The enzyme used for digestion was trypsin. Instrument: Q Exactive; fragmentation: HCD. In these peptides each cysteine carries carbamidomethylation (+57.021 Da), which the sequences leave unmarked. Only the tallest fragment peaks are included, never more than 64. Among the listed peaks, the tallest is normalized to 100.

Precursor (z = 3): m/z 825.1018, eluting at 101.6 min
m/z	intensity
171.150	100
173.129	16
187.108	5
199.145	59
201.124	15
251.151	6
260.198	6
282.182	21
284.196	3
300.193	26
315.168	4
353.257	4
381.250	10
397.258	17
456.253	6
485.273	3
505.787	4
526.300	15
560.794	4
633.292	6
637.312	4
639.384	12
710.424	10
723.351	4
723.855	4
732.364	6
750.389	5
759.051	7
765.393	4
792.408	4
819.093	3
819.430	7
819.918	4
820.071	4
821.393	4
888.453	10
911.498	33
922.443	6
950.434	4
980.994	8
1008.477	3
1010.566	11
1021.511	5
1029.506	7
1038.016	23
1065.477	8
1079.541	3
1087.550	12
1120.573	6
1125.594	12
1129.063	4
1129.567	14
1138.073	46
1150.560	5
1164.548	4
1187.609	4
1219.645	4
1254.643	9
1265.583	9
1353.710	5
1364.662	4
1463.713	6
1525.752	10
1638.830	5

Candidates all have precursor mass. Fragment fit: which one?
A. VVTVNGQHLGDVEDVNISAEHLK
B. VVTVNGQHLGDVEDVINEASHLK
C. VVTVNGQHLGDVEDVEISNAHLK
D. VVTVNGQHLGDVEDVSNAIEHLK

D; VVTVNGQHLGDVEDVSNAIEHLK.

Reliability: secure
Annotated peaks: y2 (260.198), y3 (397.258), y4 (526.300), y5 (639.384), y6 (710.424), y8 (911.498), y8 2+ (456.253), y9 (1010.566), y9 2+ (505.787), y10 (1125.594), y11 (1254.643), y12 (1353.710), y14 (1525.752), y15 (1638.830), y15 2+ (819.918), y16 2+ (888.453), y18 2+ (980.994), y19 2+ (1038.016), y20 2+ (1087.550), y21 2+ (1138.073), y21 3+ (759.051), y22 2+ (1187.609), b2 (199.145), b3 (300.193), b11 (1120.573), b11 2+ (560.794), b12 (1219.645), b14 (1463.713), b14 2+ (732.364), y19-NH3 2+ (1029.506), y21-H2O 2+ (1129.063), y21-NH3 2+ (1129.567), b3-H2O (282.182), b4-H2O (381.250), b14-H2O 2+ (723.351), b14-NH3 2+ (723.855), a2 (171.150), precursor-H2O 3+ (819.093), VT-CO internal (173.129), VS internal (187.108), VT internal (201.124), HL internal (251.151), TVN internal (315.168), precursor-H2O 3+ M+1 (819.430)